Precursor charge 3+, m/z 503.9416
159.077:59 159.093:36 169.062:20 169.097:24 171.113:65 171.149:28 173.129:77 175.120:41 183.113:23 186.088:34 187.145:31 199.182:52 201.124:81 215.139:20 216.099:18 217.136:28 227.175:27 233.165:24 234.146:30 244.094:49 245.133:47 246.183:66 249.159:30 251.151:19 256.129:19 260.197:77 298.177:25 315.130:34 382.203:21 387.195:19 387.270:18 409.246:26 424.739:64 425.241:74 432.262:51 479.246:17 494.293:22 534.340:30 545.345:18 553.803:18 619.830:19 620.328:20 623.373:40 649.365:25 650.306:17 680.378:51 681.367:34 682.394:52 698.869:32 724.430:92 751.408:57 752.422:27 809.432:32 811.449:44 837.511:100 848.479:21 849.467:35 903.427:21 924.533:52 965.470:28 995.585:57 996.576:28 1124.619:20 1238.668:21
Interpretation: ISANEALEHIWVK
How sure: 0.99
Chemical formula: C69H108N18O20; Calculated monoisotopic mass: 1508.7987 Da; Intensity explained: 33%; Bond coverage: 11 of 12; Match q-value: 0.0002; Residues the ladder does not order: V12-K13
Peak annotations: 201.124 [b2], 173.129 [a2], 246.183 [y2], 995.585 [y8], 924.533 [y7], 682.394 [y5], 432.262 [y3], 811.449 [y6], 159.093 [imm W], 681.367 [b7-H2O], 315.130 [int. ANE], 698.869 [y12++], 965.470 [b9], 183.113 [b2-H2O], 1238.668 [y10], 620.328 [y10++ M+1], 1124.619 [y9], 619.830 [y10++], 553.803 [y9-H2O++], 545.345 [y4]

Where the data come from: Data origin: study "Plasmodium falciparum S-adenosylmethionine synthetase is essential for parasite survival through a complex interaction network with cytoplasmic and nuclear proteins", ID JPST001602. Conditions of this sample: organism: Plasmodium falciparum; strain: NF54; extract: streptavidin pull-down of biotinylated proteins; method: nanoLC-MS/MS Orbitrap Exploris 480 DDA positive mode. The proteins had been digested by trypsin. Which fragmentation method? HCD.